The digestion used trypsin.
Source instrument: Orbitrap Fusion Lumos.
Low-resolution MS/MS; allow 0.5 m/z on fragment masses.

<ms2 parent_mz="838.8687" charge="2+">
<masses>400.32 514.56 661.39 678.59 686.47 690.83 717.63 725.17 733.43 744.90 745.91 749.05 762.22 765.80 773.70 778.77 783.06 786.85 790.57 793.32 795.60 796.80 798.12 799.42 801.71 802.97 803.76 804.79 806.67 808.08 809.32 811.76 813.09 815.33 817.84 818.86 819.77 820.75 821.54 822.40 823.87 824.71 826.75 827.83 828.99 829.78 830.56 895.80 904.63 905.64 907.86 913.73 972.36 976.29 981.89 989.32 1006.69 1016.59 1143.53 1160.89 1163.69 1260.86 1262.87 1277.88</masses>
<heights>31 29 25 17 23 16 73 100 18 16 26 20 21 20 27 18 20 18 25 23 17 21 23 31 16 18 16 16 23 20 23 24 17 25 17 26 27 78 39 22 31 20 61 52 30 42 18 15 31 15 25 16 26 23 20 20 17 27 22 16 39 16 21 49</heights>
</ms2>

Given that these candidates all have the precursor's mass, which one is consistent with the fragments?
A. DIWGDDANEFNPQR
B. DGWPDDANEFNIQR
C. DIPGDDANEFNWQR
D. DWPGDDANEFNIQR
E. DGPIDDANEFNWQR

A
Count of matched b and y ions: 11 for A, 2 for B, 2 for C, 2 for D and 1 for E.

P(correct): 99%
Assigned peaks: 400.32 y(3), 514.56 y(4), 661.39 y(5), 725.17 y(12)^2, 790.57 y(6), 829.78 parent-H2O^2, 904.63 y(7), 905.64 y(7) iso1, 1016.59 b(9), 1163.69 b(10), 1262.87 y(11), 1277.88 b(11)